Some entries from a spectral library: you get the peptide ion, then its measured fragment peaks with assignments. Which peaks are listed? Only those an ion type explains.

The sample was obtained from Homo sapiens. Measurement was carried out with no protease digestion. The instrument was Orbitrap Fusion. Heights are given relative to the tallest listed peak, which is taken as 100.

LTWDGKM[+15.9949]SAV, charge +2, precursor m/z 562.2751
118.086 19 y1
159.091 100 imm(W)
186.123 11 internal GK
187.144 88 a2
189.123 9 y2
197.128 8 b2-H2O
215.139 46 b2
235.074 10 internal M[+15.9949]S
260.139 22 internal TW-CO
288.134 15 internal TW
301.150 19 internal DGK
302.113 15 internal WD
420.191 10 internal GKM[+15.9949]S
423.192 12 y4
446.697 19 y8-NH3++
487.231 11 internal WDGK
544.309 26 y6-CH4SO
551.285 13 y5
590.297 10 y6-H2O
608.308 49 y6
659.337 41 y7-CH4SO
705.324 11 y7-H2O
723.334 99 y7
845.416 41 y8-CH4SO
891.398 9 y8-H2O
909.412 65 y8
946.460 9 y9-CH4SO
1010.462 20 y9
ID confidence: secure

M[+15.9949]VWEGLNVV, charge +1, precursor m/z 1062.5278
159.092 44 imm(W)
219.117 68 a2
247.112 44 b2
369.192 25 b3-CH4SO
373.151 53 internal WEG
433.191 100 b3
472.217 17 internal VWEG
555.257 40 b5-CH4SO
562.234 32 b4
619.253 43 b5
732.342 35 b6
ID confidence: secure

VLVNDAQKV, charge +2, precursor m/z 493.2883
101.071 4 imm(Q)
118.086 4 y1
185.165 100 a2
200.103 7 internal AQ
213.160 52 b2
214.119 6 internal VN
230.078 15 internal ND
246.182 24 y2
301.115 13 internal NDA
315.131 7 internal DAQ
329.147 14 internal VND
356.229 8 y3-H2O
357.215 7 y3-NH3
374.239 5 y3
400.184 13 internal VNDA
429.175 22 internal NDAQ
445.279 9 y4
560.306 11 y5
656.333 8 y6-H2O
657.321 14 y6-NH3
674.347 41 y6
773.417 69 y7
886.499 21 y8
ID confidence: secure

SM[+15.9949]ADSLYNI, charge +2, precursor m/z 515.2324
132.102 20 y1
136.076 100 imm(Y)
171.077 4 b2-CH4SO
183.113 3 internal SL-H2O
201.124 4 internal SL
219.080 6 internal M[+15.9949]A
228.136 3 y2-H2O
229.119 22 y2-NH3
235.075 24 b2
246.145 13 y2
256.093 3 internal ADS-H2O
274.104 4 internal ADS
278.114 9 a3
306.113 8 b3
334.107 6 internal M[+15.9949]AD
403.128 8 b4-H2O
421.140 17 b4
490.162 12 b5-H2O
508.174 16 b5
557.255 9 b6-CH4SO
593.261 12 a6
603.247 15 b6-H2O
621.256 14 b6
720.317 6 b7-CH4SO
766.307 4 b7-H2O
ID confidence: secure

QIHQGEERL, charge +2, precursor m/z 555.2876
110.070 19 imm(H)
214.155 8 a2
224.139 4 b2-H2O
242.149 4 b2
266.124 7 internal HQ
288.203 3 y2
362.183 7 b3-NH3
379.207 5 b3
417.246 9 y3
489.259 7 b4-H2O
489.741 6 b8++
603.310 38 y5
713.362 4 y6-H2O
714.342 10 y6-NH3
731.369 37 y6
868.427 100 y7
ID confidence: secure